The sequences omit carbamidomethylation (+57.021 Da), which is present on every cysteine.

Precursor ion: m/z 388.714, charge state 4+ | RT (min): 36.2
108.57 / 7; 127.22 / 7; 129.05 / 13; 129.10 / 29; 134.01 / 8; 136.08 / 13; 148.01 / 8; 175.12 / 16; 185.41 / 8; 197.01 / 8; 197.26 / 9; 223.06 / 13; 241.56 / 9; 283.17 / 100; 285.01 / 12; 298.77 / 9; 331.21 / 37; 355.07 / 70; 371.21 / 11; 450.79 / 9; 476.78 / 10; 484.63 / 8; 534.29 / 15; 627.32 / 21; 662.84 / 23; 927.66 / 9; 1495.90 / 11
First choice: KVAGEDSRHQIGVR 90%
Mods: none
Explained intensity: 25%
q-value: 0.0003
Observed mass: 1550.827 Da
Peaks accounted for: y3 = 331.21, y12^2+ = 662.84, y11^2+ = 627.32, y1 = 175.12, y9^2+ = 534.29, y8^2+ = 476.78

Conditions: The study's record names Leishmania tarentolae and Trypanosoma cruzi cruzi. Cryo-EM study of mitoribosomes purified from the kinetoplastid parasites Leishmania tarentolae and Trypanosoma cruzi. Proteomics of the purified mitoribosome samples identifies their protein composition. The two species are analysed separately, without a treatment comparison. Proteins were subjected to digestion with trypsin. The instrument in this experiment was Q Exactive.